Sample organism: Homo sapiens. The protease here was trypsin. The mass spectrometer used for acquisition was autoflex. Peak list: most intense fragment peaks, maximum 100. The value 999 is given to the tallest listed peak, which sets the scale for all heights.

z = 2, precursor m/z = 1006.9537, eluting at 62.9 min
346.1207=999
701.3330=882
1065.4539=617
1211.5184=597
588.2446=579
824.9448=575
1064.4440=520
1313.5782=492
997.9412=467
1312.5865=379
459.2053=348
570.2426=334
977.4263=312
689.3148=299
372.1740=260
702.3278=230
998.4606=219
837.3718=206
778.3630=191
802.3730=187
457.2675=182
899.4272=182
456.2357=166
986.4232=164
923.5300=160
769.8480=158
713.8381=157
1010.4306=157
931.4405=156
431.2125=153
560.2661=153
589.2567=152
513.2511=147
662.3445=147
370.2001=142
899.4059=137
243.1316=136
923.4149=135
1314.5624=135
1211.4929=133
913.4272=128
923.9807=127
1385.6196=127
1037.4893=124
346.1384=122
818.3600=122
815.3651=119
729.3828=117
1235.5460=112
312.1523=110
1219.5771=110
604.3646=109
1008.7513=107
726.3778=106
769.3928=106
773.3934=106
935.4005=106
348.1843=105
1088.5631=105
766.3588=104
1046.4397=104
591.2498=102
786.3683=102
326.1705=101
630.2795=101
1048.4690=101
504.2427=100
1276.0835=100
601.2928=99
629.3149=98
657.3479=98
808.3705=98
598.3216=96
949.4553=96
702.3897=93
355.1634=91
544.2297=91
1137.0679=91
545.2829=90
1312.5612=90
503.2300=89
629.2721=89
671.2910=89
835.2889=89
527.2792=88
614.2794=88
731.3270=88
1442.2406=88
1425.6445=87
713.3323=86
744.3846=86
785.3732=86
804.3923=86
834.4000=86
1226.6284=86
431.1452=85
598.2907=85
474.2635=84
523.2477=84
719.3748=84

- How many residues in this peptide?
  The peptide has 17 residues.

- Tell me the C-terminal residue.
  The residue is arginine (R).

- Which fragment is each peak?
  y4 at 456.2357; y5 at 513.2511; y8 at 977.4263; y9 at 1064.4440; y10 at 1211.5184; y11 at 1312.5612; y12 at 1425.6445; y12 2+ at 713.3323; y14 2+ at 834.4000; b3 at 346.1207; b4 at 459.2053; b5 at 588.2446; b6 at 701.3330; b7 at 802.3730; b8 at 949.4553; b11 at 1385.6196; y9-H2O at 1046.4397; b5-H2O at 570.2426; b8-H2O at 931.4405; a4 at 431.2125; p-H2O 2+ at 997.9412; internal EEI at 372.1740; internal IEIT at 457.2675; y9 isotope at 1065.4539

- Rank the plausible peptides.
  SEEIEITFSYWDGSGHR
Conf.: 99%

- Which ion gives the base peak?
  It is b3 at m/z 346.1207: the first 3 residues (SEE), charge 1+.